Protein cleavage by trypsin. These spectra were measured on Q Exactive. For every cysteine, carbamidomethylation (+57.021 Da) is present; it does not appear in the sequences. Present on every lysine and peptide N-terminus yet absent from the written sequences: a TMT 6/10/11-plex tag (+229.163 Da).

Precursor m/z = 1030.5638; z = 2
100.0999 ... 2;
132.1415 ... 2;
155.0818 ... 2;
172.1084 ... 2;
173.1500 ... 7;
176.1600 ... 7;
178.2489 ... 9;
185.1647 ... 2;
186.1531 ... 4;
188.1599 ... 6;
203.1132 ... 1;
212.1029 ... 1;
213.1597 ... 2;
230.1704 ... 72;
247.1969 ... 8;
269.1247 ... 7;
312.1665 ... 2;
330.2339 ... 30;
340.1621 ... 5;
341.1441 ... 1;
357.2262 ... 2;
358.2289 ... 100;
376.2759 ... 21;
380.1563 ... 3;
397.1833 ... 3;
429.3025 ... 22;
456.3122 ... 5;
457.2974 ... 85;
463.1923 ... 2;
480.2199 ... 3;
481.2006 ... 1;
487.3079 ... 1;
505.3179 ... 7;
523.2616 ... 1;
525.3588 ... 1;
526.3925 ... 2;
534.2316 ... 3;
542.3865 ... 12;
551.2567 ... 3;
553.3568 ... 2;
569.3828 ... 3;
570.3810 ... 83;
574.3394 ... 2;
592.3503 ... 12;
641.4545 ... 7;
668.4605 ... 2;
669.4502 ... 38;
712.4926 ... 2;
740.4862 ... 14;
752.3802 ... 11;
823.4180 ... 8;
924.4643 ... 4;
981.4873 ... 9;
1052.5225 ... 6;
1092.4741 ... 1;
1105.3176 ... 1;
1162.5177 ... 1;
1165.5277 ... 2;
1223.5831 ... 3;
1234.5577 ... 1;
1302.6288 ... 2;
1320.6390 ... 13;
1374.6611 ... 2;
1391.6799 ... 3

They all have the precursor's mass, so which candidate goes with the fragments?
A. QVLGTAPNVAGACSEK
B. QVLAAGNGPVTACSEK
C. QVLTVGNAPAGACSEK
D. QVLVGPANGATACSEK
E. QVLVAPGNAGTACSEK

Answer: E

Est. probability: 99%
Labelled peaks: 358.2289 b1 | 457.2974 b2 | 570.3810 b3 | 230.1704 whole tag | 669.4502 b4 | 330.2339 a1 | 429.3025 a2 | 376.2759 y1 | 740.4862 b5 | 1320.6390 y11 | 592.3503 y3 | 542.3865 a3 | 752.3802 y4 | 981.4873 y7 | 823.4180 y5 | 269.1247 internal-PGN | 641.4545 a4 | 505.3179 y2 | 1052.5225 y8 | 340.1621 internal-APGN | 924.4643 y6 | 1391.6799 y12 | 1223.5831 y10 | 397.1833 internal-PGNAG | 213.1597 internal-VL | 553.3568 b3-NH3 | 155.0818 internal-PG | 574.3394 y3-H2O | 1302.6288 y11-H2O | 712.4926 a5 | 1374.6611 y12-NH3 | 185.1647 internal-VL-CO | 487.3079 y2-H2O